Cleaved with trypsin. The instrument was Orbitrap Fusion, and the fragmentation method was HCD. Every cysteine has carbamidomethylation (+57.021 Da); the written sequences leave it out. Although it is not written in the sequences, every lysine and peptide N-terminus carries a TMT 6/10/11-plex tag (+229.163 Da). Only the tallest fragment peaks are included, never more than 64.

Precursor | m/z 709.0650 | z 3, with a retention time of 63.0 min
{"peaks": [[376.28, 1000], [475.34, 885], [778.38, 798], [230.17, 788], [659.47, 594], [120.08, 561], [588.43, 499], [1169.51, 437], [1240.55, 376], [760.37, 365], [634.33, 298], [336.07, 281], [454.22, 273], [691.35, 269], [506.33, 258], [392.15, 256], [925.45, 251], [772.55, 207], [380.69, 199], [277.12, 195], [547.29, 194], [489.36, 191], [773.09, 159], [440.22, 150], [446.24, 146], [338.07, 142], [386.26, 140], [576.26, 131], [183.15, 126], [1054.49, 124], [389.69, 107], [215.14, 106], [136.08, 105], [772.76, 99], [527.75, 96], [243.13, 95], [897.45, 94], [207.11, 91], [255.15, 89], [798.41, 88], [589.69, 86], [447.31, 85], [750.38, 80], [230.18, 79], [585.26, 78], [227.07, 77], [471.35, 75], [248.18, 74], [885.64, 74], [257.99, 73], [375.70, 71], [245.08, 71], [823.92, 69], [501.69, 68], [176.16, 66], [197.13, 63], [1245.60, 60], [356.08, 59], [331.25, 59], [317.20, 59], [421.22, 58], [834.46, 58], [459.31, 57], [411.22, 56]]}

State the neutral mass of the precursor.
2124.173 Da, where the mass equals 3 times (m/z − 1.00728).

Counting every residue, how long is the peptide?
Residue count: 16.

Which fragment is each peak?
120.08 F immonium, 227.07 int(ED-H2O), 230.17 cleaved tag, 245.08 int(ED), 277.12 int(FE), 317.20 b1+, 376.28 y1+, 392.15 int(FED), 446.24 b2+, 475.34 y2+, 547.29 b3+, 588.43 y3+, 634.33 b4+, 659.47 y4+, 691.35 b5+, 750.38 a6+, 760.37 b6-H2O+, 772.55 y5+, 778.38 b6+, 885.64 y6+, 897.45 a7+, 925.45 b7+, 1054.49 b8+, 1169.51 b9+, 1240.55 b10+

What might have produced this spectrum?
SETSGSFEDALLAIVK - 0.99

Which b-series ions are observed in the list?
b1, b2, b3, b4, b5, b6, b7, b8, b9 and b10.

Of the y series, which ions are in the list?
y1, y2, y3, y4, y5 and y6.

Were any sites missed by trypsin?
There are none.